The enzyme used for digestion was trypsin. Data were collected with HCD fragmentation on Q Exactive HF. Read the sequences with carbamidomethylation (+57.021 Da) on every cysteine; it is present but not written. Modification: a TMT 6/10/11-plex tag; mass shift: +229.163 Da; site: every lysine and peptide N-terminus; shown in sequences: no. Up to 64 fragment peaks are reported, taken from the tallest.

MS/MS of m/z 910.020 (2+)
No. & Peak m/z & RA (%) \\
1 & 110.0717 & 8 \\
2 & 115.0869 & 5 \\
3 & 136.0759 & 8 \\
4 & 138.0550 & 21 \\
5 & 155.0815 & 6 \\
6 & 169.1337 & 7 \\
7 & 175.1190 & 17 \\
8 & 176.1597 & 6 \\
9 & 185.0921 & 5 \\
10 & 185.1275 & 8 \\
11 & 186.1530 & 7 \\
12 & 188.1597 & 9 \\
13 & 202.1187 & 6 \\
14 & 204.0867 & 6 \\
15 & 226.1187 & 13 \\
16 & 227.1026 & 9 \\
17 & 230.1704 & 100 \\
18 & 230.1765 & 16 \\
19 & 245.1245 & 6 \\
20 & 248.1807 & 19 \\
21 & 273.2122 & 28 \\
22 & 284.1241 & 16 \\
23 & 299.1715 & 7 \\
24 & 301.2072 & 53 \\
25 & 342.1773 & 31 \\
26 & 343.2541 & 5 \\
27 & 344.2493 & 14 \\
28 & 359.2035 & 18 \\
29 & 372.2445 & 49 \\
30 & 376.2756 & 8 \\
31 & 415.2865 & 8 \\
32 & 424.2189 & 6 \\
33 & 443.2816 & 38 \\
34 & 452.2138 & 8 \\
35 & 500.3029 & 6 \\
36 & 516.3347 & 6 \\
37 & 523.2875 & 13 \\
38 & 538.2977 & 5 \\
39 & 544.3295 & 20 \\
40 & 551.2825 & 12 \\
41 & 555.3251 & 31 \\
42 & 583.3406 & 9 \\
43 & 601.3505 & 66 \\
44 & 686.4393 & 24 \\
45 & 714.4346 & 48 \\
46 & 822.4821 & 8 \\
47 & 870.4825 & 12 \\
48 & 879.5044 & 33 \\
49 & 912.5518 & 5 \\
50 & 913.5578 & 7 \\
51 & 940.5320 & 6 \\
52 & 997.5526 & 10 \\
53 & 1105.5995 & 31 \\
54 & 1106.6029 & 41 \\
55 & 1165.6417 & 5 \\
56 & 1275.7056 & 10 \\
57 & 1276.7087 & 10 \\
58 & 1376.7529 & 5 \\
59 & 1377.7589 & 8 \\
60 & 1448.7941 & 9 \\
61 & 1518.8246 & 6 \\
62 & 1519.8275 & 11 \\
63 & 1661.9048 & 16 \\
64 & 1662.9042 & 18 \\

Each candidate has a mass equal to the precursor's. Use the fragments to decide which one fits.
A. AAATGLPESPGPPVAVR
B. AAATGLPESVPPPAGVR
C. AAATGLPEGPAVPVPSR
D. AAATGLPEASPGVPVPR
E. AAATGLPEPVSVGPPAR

Answer: C
Matched fragment ions of the b and y series: 13 for A, 13 for B, 18 for C, 14 for D and 13 for E.

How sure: almost certain, 99%
Assigned peaks: 230.1704 = tag ion, 601.3505 = b5+, 301.2072 = b1+, 372.2445 = b2+, 714.4346 = b6+, 1106.6029 = y11+ M+1, 443.2816 = b3+, 879.5044 = y9+, 342.1773 = y3-NH3+, 1105.5995 = y11+, 555.3251 = y5+, 273.2122 = a1+, 686.4393 = a6+, 544.3295 = b4+, 359.2035 = y3+, 175.1190 = y1+, 284.1241 = int(PEG), 344.2493 = a2+, 226.1187 = int(GPA), 551.2825 = int(PEGPAV), 1519.8275 = y16+ M+1, 1276.7087 = y13+ M+1, 997.5526 = b9+, 1275.7056 = y13+, 227.1026 = int(PE), 583.3406 = b5-H2O+, 452.2138 = int(PEGPA), 1377.7589 = y14+ M+1, 822.4821 = y8+, 415.2865 = a3+, 940.5320 = b8+, 245.1245 = y2-NH3+, 155.0815 = int(GP), 1518.8246 = y16+, 516.3347 = a4+, 538.2977 = y5-NH3+, 1165.6417 = b11+, 1376.7529 = y14+, 185.0921 = int(PS)